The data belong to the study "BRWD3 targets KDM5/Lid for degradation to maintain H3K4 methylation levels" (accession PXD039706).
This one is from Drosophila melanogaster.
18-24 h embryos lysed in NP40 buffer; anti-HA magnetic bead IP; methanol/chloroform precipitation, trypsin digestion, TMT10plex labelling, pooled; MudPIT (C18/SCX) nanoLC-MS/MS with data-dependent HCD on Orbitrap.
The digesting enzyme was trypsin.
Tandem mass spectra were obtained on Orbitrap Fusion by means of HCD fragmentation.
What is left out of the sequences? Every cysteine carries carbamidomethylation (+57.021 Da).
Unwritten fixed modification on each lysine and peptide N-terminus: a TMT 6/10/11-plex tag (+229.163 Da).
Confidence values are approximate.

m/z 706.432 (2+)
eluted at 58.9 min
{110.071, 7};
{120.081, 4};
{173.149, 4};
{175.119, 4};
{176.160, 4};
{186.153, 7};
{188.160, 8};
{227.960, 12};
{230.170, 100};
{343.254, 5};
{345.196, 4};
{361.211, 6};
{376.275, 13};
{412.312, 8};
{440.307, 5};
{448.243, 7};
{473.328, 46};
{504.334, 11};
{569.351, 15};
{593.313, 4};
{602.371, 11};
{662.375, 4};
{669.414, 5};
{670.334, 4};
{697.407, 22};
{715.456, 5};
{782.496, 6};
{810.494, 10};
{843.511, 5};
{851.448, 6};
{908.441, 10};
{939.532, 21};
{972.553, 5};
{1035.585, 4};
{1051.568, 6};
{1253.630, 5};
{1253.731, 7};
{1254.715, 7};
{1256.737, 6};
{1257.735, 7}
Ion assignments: y_1 +K 376.275, y_2 +P 473.328, y_3 +E 602.371, y_4 +I 715.456, y_5 +Q 843.511, y_6 +E 972.553, b_2 +PL 440.307, b_3 +E 569.351, b_4 +Q 697.407, b_5 +I 810.494, b_6 +E 939.532, a_2 412.312, a_4 669.414, a_5 782.496, intact tag 230.170
Sequence: PLEQIEPK 0.99
PTMs: only the fixed ones | Matched intensity: 64% | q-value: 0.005 | Organism: Drosophila melanogaster